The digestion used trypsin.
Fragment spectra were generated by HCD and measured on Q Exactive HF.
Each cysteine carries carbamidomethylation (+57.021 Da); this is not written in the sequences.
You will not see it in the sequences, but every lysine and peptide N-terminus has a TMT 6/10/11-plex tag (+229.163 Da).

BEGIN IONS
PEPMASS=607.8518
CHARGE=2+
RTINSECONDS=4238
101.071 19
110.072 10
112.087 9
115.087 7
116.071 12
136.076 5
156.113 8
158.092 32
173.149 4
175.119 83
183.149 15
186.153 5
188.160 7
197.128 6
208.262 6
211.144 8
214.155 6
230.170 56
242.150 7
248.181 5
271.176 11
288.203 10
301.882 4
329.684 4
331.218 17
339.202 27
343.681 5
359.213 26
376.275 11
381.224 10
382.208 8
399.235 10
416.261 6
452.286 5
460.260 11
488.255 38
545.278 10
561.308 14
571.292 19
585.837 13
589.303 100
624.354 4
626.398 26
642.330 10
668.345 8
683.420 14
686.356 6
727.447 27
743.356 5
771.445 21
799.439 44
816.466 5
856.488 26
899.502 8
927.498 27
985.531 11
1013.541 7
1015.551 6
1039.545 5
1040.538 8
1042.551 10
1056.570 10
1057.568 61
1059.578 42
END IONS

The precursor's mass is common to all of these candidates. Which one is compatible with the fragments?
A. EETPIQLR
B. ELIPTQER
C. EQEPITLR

Answer: A

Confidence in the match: 0.99
Peaks accounted for:
| m/z | ion |
|---|---|
| 101.071 | imm(Q) |
| 112.087 | imm(R-NH3) |
| 158.092 | y1-NH3 |
| 175.119 | y1 |
| 183.149 | PI-CO internal |
| 211.144 | PI internal |
| 214.155 | IQ-CO internal |
| 230.170 | cleaved tag |
| 242.150 | IQ internal |
| 271.176 | y2-NH3 |
| 288.203 | y2 |
| 331.218 | a1 |
| 339.202 | PIQ internal |
| 359.213 | b1 |
| 399.235 | y3-NH3 |
| 416.261 | y3 |
| 452.286 | PIQL internal |
| 460.260 | a2 |
| 488.255 | b2 |
| 561.308 | a3 |
| 571.292 | b3-H2O |
| 589.303 | b3 |
| 626.398 | y5 |
| 668.345 | b4-H2O |
| 686.356 | b4 |
| 727.447 | y6 |
| 771.445 | a5 |
| 799.439 | b5 |
| 856.488 | y7 |
| 899.502 | a6 |
| 927.498 | b6 |